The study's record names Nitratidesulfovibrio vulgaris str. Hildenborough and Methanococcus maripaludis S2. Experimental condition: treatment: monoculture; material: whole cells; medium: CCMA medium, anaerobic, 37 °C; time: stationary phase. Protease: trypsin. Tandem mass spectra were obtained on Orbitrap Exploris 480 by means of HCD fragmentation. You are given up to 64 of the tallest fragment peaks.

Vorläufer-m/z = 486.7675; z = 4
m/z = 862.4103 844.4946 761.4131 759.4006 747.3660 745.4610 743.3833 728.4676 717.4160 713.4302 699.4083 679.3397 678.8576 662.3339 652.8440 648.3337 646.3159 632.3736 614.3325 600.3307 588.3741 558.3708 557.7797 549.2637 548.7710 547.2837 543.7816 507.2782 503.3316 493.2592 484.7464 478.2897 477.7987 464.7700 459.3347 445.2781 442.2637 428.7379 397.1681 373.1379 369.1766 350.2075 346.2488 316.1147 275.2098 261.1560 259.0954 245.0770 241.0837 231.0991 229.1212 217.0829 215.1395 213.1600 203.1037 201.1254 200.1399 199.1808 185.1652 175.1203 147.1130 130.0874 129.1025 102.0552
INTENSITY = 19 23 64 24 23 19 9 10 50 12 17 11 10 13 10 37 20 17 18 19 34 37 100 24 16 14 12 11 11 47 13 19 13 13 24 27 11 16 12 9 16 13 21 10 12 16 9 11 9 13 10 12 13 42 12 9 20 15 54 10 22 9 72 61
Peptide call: KRGVAQSEEEIEEIAKK (0.99)
Chemical formula: C82H142N24O30; Explained intensity: 43%; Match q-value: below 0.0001; Source protein: Arginine--tRNA ligase (argS, Q6LYG5); Location: 398-414; Organism: Methanococcus maripaludis; Neutral mass: 1943.041 Da; Stretches of unproven order: K1-Q6, S7-E8
Fragment annotation:
ion	m/z
b10 2+	557.7797
y1-H2O	129.1025
imm(E)	102.0552
y6	717.4160
b9 2+	493.2592
y5	588.3741
b10-NH3 2+	549.2637
y4	459.3347
y1	147.1130
y3	346.2488
b11 2+	614.3325
y6-H2O	699.4083
b10-H2O 2+	548.7710
b8 2+	428.7379
b9-NH3 2+	484.7464
y6-H2O 2+	350.2075
y2	275.2098
y11 2+	652.8440
y1-NH3	130.0874
y13-H2O 2+	743.3833